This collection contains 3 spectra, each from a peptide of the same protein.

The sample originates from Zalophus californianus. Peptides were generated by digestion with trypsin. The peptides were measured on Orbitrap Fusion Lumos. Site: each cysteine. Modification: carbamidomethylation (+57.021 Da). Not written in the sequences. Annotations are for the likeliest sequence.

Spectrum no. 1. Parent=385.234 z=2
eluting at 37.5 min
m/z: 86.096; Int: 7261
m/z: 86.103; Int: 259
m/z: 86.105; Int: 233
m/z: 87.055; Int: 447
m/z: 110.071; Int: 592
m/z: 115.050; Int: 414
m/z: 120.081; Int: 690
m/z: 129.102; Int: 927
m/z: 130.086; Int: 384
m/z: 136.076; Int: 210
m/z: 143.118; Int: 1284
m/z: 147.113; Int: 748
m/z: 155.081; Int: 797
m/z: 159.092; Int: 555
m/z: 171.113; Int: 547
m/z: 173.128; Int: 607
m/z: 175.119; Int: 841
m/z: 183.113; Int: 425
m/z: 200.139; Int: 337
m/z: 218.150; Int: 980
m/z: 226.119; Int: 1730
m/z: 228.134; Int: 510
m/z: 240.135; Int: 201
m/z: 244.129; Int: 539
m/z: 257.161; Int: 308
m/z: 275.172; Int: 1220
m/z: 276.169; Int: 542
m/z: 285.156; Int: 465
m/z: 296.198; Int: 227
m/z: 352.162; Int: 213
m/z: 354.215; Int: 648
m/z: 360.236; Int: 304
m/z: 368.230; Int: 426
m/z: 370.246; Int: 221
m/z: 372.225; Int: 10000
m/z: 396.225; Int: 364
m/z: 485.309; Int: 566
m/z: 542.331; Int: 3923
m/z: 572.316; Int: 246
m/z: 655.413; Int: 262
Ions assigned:
  372.225 y4
  86.096 imm(L/I)
  542.331 y6
  226.119 internal-PGA
  143.118 internal-GL-CO
  275.172 y3
  218.150 y2
  129.102 y1-H2O
  155.081 internal-PG
  147.113 y1
  354.215 y4-H2O
  485.309 y5
  171.113 internal-GL
  228.134 b3
  285.156 b4
  87.055 a2
  115.050 b2
  130.086 y1-NH3
  200.139 a3
  257.161 y3-H2O
  655.413 y7
Top hit: GGLGLPGAK 0.99

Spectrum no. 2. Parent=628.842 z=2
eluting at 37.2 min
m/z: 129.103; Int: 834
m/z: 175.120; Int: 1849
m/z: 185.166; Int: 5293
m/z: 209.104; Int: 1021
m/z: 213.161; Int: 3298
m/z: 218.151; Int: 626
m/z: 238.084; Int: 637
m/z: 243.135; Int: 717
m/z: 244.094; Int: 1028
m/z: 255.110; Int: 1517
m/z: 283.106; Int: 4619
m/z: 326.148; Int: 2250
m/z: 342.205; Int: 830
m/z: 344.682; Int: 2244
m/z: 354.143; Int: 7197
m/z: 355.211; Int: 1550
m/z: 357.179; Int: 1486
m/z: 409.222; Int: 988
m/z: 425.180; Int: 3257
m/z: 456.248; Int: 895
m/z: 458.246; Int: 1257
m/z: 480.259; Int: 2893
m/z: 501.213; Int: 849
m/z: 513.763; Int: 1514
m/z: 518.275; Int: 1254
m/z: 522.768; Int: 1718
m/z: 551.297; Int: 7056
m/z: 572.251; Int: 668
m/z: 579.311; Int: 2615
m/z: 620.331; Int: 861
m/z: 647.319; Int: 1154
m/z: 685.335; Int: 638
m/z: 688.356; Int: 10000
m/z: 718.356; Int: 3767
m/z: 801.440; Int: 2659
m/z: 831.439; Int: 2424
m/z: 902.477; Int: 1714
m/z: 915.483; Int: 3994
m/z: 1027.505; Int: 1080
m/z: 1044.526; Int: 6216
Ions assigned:
  688.356 y6
  551.297 y5
  1044.526 y9
  185.166 a2
  915.483 y8
  213.161 b2
  480.259 y4
  801.440 y7
  579.311 y10++
  831.439 b8-NH3
  344.682 y6++
  175.120 y1
  522.768 y9++
  902.477 b9-NH3
  513.763 y9-H2O++
  357.179 internal-LEN
  458.246 y8++
  1027.505 y9-NH3
  244.094 internal-EN
  209.104 internal-HA
  409.222 y3
  456.248 b4
  620.331 p-NH3++
  342.205 b3
  243.135 internal-LE
Top hit: VLENLHAAAYR 0.99

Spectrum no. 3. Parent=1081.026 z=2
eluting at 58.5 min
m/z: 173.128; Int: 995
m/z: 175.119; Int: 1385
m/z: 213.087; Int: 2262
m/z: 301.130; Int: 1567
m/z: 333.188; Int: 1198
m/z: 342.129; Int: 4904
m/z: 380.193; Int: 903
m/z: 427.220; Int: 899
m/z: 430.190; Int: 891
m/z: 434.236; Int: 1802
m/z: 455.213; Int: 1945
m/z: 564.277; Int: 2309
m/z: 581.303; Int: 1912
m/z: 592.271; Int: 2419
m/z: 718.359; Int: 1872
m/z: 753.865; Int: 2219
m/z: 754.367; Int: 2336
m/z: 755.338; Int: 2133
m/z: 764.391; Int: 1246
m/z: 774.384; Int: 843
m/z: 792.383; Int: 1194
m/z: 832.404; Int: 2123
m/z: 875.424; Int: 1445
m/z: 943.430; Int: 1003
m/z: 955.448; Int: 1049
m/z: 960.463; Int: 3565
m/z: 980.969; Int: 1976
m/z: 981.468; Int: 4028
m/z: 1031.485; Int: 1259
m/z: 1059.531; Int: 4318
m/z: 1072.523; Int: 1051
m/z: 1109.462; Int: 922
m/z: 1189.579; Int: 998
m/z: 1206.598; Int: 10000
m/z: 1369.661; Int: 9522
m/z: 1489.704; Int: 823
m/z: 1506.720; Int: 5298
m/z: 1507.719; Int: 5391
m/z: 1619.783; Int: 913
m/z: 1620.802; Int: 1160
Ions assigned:
  1206.598 y10
  1369.661 y11
  1507.719 y12 iso1
  1506.720 y12
  342.129 internal-PDE
  1059.531 y9
  981.468 y16++ iso1
  960.463 y8
  592.271 internal-PDELH
  754.367 y12++ iso1
  564.277 y5-NH3
  213.087 internal-PD
  753.865 y12++
  755.338 internal-PDELHY
  832.404 y7
  980.969 y16++
  455.213 internal-PDEL
  581.303 y5
  718.359 y6
  434.236 y4
  301.130 internal-HY
  175.119 y1
  1031.485 y17++
  764.391 a7
  333.188 y3
  792.383 b7
  955.448 b8
  943.430 y8-NH3
  1189.579 y10-NH3
  173.128 a2
  380.193 internal-ELH
  774.384 b7-H2O
  1489.704 y12-NH3
Top hit: VTPDELHYFVQNHFTSAR 0.99

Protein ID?
Cytochrome b-c1 complex subunit 2, mitochondrial (LOC113932530, A0A6J2EFB9).

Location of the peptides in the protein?
VLENLHAAAYR (173-183), VTPDELHYFVQNHFTSAR (200-217), GGLGLPGAK (242-250).

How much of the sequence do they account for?
Coverage = 38/453 residues = 8%.